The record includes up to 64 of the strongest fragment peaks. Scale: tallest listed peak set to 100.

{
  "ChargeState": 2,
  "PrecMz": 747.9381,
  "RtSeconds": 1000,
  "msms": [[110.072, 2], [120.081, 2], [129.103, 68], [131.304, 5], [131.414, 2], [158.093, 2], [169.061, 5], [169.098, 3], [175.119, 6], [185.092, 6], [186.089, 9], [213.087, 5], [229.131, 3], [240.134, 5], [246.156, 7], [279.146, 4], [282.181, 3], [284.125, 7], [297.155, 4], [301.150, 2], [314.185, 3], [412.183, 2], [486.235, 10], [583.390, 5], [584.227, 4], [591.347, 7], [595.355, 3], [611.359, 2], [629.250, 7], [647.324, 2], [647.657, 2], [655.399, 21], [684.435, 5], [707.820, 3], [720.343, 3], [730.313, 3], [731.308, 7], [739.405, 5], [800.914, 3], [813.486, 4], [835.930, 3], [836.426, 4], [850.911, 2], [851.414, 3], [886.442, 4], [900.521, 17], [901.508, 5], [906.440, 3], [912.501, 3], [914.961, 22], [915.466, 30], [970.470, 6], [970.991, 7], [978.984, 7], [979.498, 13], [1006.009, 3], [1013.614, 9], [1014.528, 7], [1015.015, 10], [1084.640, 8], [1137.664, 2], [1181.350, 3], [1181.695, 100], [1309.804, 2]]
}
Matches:
1. GQKPALSETPVVIR (confidence 0.99)
Modified residues: none | Precursor mass error: +3.4 ppm | Share of listed intensity explained: 40% | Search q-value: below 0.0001 | Neutral mass: 1493.862 Da
Fragment assignments:
ion	m/z
y11	1181.70
y12++	655.40
y8	900.52
b2	186.09
y9	1013.61
y10	1084.64
y11++	591.35
y1	175.12
b2-NH3	169.06
y5	583.39
y6	684.44
y7	813.49
b3-NH3	297.16
b3	314.19
b6	595.36
PAL internal	282.18
a2	158.09
y12	1309.80

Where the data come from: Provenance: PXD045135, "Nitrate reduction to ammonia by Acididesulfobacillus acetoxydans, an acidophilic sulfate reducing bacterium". The sample was prepared from Acididesulfobacillus acetoxydans. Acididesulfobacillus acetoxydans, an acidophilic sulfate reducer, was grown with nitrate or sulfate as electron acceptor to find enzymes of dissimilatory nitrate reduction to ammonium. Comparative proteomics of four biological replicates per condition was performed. Sample details: strain: DSM 29876; material: cells; medium: anoxic basal medium with glycerol and yeast extract; time: mid-exponential phase; treatment: sulfate as electron acceptor (20 mM sulfate). The protein sample was treated with trypsin for digestion. Instrument and fragmentation method: Orbitrap Exploris 480, HCD.